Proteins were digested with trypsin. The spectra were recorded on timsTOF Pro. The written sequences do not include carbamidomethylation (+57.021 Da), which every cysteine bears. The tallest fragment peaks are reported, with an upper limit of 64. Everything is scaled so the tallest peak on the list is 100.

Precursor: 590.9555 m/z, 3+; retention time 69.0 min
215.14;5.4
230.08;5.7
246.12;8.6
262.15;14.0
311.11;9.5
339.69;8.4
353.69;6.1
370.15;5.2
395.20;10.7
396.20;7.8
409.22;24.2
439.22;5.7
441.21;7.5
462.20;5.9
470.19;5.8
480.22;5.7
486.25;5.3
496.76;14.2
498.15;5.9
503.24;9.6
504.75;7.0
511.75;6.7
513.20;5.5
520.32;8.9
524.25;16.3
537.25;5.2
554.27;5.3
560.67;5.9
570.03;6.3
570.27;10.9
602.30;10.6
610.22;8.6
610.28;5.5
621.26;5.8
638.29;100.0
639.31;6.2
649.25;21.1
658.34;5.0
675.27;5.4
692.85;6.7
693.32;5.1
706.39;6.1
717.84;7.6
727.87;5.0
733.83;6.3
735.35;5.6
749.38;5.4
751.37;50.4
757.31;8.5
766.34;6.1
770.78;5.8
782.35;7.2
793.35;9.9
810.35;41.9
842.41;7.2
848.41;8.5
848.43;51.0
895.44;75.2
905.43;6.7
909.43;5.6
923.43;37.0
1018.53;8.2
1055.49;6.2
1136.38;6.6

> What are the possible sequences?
{"SWNIHDGLPINDFSR": "near certain, 99%"}

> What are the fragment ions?
230.08 (ND internal) | 246.12 (a2) | 262.15 (y2) | 370.15 (b3-H2O) | 409.22 (y3) | 480.22 (NIHD internal) | 524.25 (y4) | 621.26 (y5-NH3) | 638.29 (y5) | 749.38 (y13 2+) | 751.37 (y6) | 782.35 (a7) | 810.35 (b7) | 842.41 (y14 2+) | 848.43 (y7) | 895.44 (a8) | 905.43 (b8-H2O) | 923.43 (b8) | 1018.53 (y9)

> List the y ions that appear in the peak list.
y2, y3, y4, y5, y6, y7, y9, y13 and y14.

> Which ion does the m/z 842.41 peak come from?
The peak at m/z 842.41 is the ion y14 2+, which here means the last 14 residues (WNIHDGLPINDFSR), charge 2+.

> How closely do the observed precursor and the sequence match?
The theoretical value, m/z 590.9568, yields a relative error of -2.2 ppm.

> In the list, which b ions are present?
b7 and b8.